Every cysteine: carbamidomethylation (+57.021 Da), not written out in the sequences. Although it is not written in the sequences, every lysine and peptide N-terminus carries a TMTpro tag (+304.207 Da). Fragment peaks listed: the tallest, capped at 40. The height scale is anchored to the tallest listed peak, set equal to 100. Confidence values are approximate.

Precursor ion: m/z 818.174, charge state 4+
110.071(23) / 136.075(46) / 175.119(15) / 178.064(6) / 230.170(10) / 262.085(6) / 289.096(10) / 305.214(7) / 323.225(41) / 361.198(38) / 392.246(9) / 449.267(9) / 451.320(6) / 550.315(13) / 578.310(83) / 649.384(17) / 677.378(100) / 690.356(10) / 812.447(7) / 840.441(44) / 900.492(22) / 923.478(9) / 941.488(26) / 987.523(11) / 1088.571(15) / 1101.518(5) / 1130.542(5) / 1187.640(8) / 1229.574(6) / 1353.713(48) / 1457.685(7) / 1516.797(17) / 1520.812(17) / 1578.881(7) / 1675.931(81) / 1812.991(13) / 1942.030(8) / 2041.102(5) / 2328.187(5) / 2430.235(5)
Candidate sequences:
1. SGEVYTCQVEHPSLTDPVTVEWK - almost certain
Molecular formula: C133[13C]14H227N31[15N]4O46S; Calculated monoisotopic mass: 3268.6571 Da; Bond coverage: 13 of 22; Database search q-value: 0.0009; Observed mass: 3268.667 Da; Residues the ladder does not order: S13-W22
Labelled peaks: 451.320 (y1), 1578.881 (y11), 1675.931 (y12), 1812.991 (y13), 1942.030 (y14), 2041.102 (y15), 2430.235 (y18), 392.246 (b1), 449.267 (b2), 578.310 (b3), 677.378 (b4), 840.441 (b5), 941.488 (b6), 1101.518 (b7), 1229.574 (b8), 1457.685 (b10), 923.478 (b6-H2O), 550.315 (a3), 649.384 (a4), 812.447 (a5), 262.085 (internal TC), 289.096 (internal CQ), 110.071 (imm(H)), 136.075 (imm(Y)), 305.214 (whole tag)

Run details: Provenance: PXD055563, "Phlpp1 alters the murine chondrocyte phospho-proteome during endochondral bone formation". Sample origin: Mus musculus. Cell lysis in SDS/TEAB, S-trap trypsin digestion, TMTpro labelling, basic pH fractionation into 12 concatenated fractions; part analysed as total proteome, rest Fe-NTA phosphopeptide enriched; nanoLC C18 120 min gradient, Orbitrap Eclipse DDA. Sample conditions: material: chondrocytes; extract: total protein (unenriched); fraction: 06. Proteolytic enzyme: trypsin.